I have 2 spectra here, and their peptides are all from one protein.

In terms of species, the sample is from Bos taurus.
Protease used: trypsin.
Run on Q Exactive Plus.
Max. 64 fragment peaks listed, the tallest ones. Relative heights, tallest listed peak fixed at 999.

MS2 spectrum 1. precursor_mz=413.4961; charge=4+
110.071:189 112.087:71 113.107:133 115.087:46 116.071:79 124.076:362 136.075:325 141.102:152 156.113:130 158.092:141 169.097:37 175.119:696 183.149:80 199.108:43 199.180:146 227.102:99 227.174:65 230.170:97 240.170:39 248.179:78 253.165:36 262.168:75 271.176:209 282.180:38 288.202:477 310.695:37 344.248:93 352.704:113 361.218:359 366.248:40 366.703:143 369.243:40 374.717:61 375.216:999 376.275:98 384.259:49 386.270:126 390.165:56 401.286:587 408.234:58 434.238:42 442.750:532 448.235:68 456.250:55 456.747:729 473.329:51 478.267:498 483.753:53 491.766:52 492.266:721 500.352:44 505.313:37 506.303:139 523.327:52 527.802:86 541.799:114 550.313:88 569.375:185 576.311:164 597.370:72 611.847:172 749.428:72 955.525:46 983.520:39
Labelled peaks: y1 +R at 175.119, y2 +L at 288.202, y3 +L at 401.286, y4 +V at 500.352, y5 +S[-18.0106] at 569.375, b1 +[+229.1629]-R at 386.270, b2 +H at 523.327, b2²⁺ at 262.168, b3²⁺ +P at 310.695, b4 +E at 749.428, b4²⁺ at 375.216, b5²⁺ +Y at 456.747, b6 +A at 983.520, b6²⁺ at 492.266, b7²⁺ +V at 541.799, b8²⁺ +S[-18.0106] at 576.311, y1-NH3 at 158.092, y2-NH3 at 271.176, y3-NH3 at 384.259, b2-H2O at 505.313, b2-NH3 at 506.303, b2-H2O²⁺ at 253.165, b4-NH3²⁺ at 366.703, b5-NH3²⁺ at 448.235, b6-NH3²⁺ at 483.753, a6 at 955.525, internal-VS[-18.0106]-CO at 141.102, internal-VS[-18.0106] at 169.097, internal-PE-CO at 199.108, internal-LL-CO at 199.180, internal-PE at 227.102, internal-LL at 227.174, internal-S[-18.0106]VL at 282.180, internal-PEY at 390.165, imm. H at 110.071, imm. R-NH3 at 112.087, imm. Y at 136.075, tag ion at 230.170
Leading candidate: [+229.1629]-RHPEYAVS[-18.0106]VLLR
P(correct): 90%

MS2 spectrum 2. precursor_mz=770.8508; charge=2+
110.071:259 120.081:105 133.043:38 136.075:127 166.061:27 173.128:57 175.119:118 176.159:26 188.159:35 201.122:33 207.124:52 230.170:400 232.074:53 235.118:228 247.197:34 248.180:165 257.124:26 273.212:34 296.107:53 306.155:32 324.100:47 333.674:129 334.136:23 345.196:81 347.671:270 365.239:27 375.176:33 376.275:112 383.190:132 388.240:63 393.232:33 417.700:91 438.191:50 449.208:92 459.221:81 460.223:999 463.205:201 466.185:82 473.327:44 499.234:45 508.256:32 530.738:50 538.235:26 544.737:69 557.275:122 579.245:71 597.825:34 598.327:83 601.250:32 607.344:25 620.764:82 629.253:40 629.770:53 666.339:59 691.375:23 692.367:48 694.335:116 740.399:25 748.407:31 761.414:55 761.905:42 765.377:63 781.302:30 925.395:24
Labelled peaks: b1 +[+229.1629]-D at 345.196, b2 +D at 460.223, b3 +P at 557.275, b4 +H at 694.335, b5 +A at 765.377, b5²⁺ at 383.190, b6 +C[+57.0215] at 925.395, b6²⁺ at 463.205, b7²⁺ +Y at 544.737, b8-H2O²⁺ at 579.245, b9-H2O²⁺ at 629.770, a4 at 666.339, internal-TV-CO at 173.128, internal-TV at 201.122, internal-PH-CO at 207.124, internal-AC[+57.0215] at 232.074, internal-PH at 235.118, internal-C[+57.0215]Y-CO at 296.107, internal-PHA at 306.155, internal-C[+57.0215]Y at 324.100, internal-PHAC[+57.0215] at 466.185, internal-PHAC[+57.0215]Y at 629.253, imm. H at 110.071, imm. F at 120.081, imm. C(cam) at 133.043, imm. Y at 136.075, tag ion at 230.170
Leading candidate: [+229.1629]-DDPHAC[+57.0215]YSTVF
P(correct): 98%

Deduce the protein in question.
Albumin (ALB, P02769).

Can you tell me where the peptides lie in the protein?
RHPEYAVSVLLR (360-371), DDPHACYSTVF (387-397).

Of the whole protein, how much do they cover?
They cover 4% of the protein, 23 of its 607 residues.